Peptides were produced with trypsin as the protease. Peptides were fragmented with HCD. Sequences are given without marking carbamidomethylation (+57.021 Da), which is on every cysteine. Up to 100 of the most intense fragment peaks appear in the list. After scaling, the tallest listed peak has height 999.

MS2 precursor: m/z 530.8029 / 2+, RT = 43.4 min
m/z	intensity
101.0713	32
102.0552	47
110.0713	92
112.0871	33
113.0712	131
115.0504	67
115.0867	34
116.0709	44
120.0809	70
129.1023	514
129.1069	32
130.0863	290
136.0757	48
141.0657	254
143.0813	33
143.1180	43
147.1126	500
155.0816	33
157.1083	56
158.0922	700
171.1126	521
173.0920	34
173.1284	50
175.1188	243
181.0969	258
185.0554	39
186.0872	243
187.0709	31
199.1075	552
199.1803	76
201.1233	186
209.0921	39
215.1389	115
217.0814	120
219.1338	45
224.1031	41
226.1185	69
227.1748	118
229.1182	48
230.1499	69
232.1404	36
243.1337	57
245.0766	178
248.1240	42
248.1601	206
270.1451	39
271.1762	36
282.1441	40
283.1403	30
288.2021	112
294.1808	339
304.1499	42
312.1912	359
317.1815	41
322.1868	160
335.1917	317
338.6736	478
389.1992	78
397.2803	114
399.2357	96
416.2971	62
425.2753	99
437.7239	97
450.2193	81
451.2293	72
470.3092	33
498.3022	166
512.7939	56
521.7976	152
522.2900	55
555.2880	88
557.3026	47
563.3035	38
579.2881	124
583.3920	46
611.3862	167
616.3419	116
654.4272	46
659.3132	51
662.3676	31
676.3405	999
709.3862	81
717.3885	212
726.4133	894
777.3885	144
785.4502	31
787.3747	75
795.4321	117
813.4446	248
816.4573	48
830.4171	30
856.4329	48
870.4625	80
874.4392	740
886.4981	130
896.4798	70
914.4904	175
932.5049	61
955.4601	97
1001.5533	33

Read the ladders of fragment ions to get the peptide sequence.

Precursor: m/z 530.8029; charge: 2+; neutral mass: 1059.591 Da.

y-ion ladder, read starting at the C-terminus, from H2O plus a proton (19.018):
y1 147.1126: +128.0948 = K
y2 248.1601: +101.0475 = T
y3 335.1917: +87.0316 = S
y4 450.2193: +115.0276 = D
y5 563.3035: +113.0842 = L/I
y6 662.3676: +99.0641 = V
From the last y ion to the intact peptide (MH+): 398.23 = a gap (residues unknown)

b ions in order from the N-terminus, measured from a proton (1.007):
b 399.2357: +398.2284 = a gap (residues unknown)
b 498.3022: +99.0665 = V
b 611.3862: +113.0840 = L/I
b 726.4133: +115.0271 = D
b 813.4446: +87.0313 = S
b 914.4904: +101.0458 = T
Taking water and the last b ion from MH+ leaves 128.10 = K

Combined: (398.2284 Da)VLDSTK. These steps give only the mass of each gap. Leu and Ile weigh the same, so both are written L.

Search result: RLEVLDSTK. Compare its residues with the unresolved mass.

398.2284: RLE, 398.228 by calculation
Whole peptide: calculated 1059.592 Da, measured 1059.591.

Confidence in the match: 99%
Annotated peaks: 102.06 is immonium E, 112.09 is immonium R-NH3, 129.10 is y1-H2O, 130.09 is y1-NH3, 147.11 is y1, 230.15 is y2-H2O, 248.16 is y2, 317.18 is y3-H2O, 335.19 is y3, 399.24 is b3, 450.22 is y4, 470.31 is a4, 498.30 is b4, 521.80 is prec-H2O++, 522.29 is prec-NH3++, 563.30 is y5, 583.39 is a5, 611.39 is b5, 662.37 is y6, 709.39 is b6-NH3, 726.41 is b6, 785.45 is a7, 795.43 is b7-H2O, 813.44 is b7, 886.50 is a8, 896.48 is b8-H2O, 914.49 is b8
Probable co-eluting peptide: NAPTPQEFR, charge 2, m/z 530.26; its peaks: 175.12 is y1, 186.09 is b2, 283.14 is b3, 322.19 is y2, 451.23 is y3, 579.29 is y4, 676.34 is y5, 777.39 is y6, 874.44 is y7